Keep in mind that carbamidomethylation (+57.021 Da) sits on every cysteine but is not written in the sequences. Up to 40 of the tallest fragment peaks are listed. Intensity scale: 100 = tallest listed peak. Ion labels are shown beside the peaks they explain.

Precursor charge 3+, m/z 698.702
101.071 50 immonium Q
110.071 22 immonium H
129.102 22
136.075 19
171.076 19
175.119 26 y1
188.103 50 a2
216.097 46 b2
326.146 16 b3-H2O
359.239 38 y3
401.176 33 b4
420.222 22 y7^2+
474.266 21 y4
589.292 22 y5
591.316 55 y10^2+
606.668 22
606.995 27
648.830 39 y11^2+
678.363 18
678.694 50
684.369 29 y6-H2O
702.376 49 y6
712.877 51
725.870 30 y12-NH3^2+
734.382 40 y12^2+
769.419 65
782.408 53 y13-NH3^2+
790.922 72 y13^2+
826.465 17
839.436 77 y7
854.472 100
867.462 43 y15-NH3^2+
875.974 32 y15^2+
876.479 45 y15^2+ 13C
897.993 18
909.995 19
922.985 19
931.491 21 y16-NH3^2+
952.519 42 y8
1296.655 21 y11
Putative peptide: NTQGILK[Carbamyl]DTQLHLDDAIR
Confidence: 80%
Competing matches: [Carbamyl]-NTQGILKDTQLHLDDAIR, 10%; [Carbamyl]-NTQGILKDTQIHLDDALR, 10%
Observed mass: 2093.084 Da

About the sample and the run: Taxon: Homo sapiens. The sample: clinical group: histologically normal; time: adult; material: esophagus; extract: SDS-PAGE gel protein fractionation; method: gel fractionation, LTQ Orbitrap Velos; fraction: 24. Proteins were proteolysed with trypsin. Fragmentation = HCD.